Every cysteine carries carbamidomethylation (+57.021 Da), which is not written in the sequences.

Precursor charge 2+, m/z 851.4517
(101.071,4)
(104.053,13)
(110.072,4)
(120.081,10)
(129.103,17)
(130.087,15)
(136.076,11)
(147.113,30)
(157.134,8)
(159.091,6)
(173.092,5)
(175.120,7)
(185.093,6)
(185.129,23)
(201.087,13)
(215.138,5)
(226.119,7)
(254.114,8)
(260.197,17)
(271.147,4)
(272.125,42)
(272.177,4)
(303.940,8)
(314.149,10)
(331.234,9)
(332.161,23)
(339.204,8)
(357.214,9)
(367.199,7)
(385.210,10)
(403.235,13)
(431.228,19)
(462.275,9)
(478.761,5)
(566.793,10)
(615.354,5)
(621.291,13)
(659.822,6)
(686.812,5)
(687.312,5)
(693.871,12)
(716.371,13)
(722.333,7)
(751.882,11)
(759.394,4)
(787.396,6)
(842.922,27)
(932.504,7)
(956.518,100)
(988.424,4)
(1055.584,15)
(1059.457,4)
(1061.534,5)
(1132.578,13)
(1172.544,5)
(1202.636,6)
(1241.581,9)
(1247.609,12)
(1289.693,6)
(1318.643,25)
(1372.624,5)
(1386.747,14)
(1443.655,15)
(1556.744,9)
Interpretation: IAMPSFVPTQQDVLR 99%
Elemental formula: C76H124N20O22S | Calculated mass: 1700.8920 Da | Error: -1.8 ppm | Matched intensity: 36% | Backbone bonds with an ion: 7 of 14 | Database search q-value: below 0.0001 | From protein: Guanine nucleotide-binding protein subunit alpha-14 (Gna14, P30677) | Location: 163-177 | Precursor neutral mass: 1700.889 Da | Order not fixed by the main ion series: I1-A2, P8-L14
Matched peaks:
- 101.07: imm. Q
- 104.05: imm. M
- 120.08: imm. F
- 157.13: a2
- 175.12: y1
- 185.13: b2
- 314.15: int PSF-H2O
- 332.16: int PSF
- 431.23: int PSFV
- 478.76: y8++
- 693.87: y12++
- 759.39: y13++
- 956.52: y8
- 1055.58: y9
- 1202.64: y10
- 1289.69: y11
- 1386.75: y12

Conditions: Organism of origin: Mus musculus. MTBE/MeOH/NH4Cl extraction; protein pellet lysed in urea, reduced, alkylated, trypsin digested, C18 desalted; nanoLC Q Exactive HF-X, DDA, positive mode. Sample details: genotype: wild type; health: healthy. The protein sample was treated with trypsin for digestion. Spectra were acquired by HCD fragmentation; the instrument was Q Exactive HF-X.